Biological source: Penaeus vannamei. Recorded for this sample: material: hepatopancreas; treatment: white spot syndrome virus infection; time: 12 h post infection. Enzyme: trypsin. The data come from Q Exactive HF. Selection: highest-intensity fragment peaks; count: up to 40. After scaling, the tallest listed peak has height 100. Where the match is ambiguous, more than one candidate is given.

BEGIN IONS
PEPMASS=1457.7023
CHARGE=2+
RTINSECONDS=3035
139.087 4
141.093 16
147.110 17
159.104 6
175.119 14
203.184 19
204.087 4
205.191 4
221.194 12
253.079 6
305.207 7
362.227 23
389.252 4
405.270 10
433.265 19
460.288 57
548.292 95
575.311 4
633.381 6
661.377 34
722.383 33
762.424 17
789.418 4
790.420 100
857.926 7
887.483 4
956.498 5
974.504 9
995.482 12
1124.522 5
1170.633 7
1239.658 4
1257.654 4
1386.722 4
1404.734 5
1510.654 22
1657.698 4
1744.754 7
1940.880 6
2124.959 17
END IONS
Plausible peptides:
- (itraq8)-GADLEPSPVSFPC(cam)EEGTDFDALTR, 90%
PTMs: an iTRAQ 8-plex tag on the N-terminus and carbamidomethylation on C13
Formula: C119[13C]7H192N31[15N]O45S
Mass error: +8.8 ppm
Observed mass: 2913.390 Da
Specificity: one end was not made by the enzyme
Matched peaks: y1 175.119 | y3 389.252 | y4 460.288 | y5 575.311 | y6 722.383 | y9 995.482 | y10 1124.522 | y13 1510.654 | y14 1657.698 | y15 1744.754 | y17 1940.880 | y19 2124.959 | b1 362.227 | b2 433.265 | b3 548.292 | b4 661.377 | b5 790.420 | b6 887.483 | b7 974.504 | b9 1170.633 | b10 1257.654 | b11 1404.734 | b7-H2O 956.498 | b10-H2O 1239.658 | b11-H2O 1386.722 | a2 405.270